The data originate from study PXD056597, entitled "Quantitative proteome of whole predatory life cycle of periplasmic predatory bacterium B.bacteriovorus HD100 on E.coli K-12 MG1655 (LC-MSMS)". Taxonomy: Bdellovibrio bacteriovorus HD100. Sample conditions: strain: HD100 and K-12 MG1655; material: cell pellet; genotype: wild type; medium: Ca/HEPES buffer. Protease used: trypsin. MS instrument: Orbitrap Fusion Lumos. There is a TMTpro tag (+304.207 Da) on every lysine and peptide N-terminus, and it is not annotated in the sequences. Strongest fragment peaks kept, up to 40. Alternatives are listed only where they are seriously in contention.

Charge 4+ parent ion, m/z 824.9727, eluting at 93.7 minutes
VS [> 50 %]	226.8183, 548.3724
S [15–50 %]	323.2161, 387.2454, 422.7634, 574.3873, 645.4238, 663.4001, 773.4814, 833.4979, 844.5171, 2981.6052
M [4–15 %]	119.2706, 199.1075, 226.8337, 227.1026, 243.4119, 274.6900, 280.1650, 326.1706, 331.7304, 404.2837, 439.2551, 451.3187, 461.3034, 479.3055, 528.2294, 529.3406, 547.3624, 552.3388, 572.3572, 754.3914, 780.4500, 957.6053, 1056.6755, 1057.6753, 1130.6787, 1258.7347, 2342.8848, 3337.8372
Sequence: VGIAQAIVSDPEVLILDEPTVGLDPK - high
Modified residues: only the fixed ones
Elemental formula: C137[13C]14H252N30[15N]4O46
Mass error: -4.8 ppm
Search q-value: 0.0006
Protein match: ATP-binding protein of ABC transporter (gldA, Q6MP43)
Position in protein: 141-166
Measured neutral mass: 3295.862 Da
Labelled peaks: y2 at 548.3724 | b6 at 844.5171 | b3 at 574.3873 | b5 at 773.4814 | y5 at 833.4979 | b4 at 645.4238 | y3 at 663.4001 | b7 at 957.6053 | b10 at 1258.7347 | y1 at 451.3187 | int(PEVL) at 439.2551 | b8 isotope at 1057.6753 | int(PEV) at 326.1706 | y2++ at 274.6900 | b8 at 1056.6755 | y8 at 1130.6787 | int(PE) at 227.1026 | b1 at 404.2837 | int(PEVLI) at 552.3388 | b2 at 461.3034 | int(PT) at 199.1075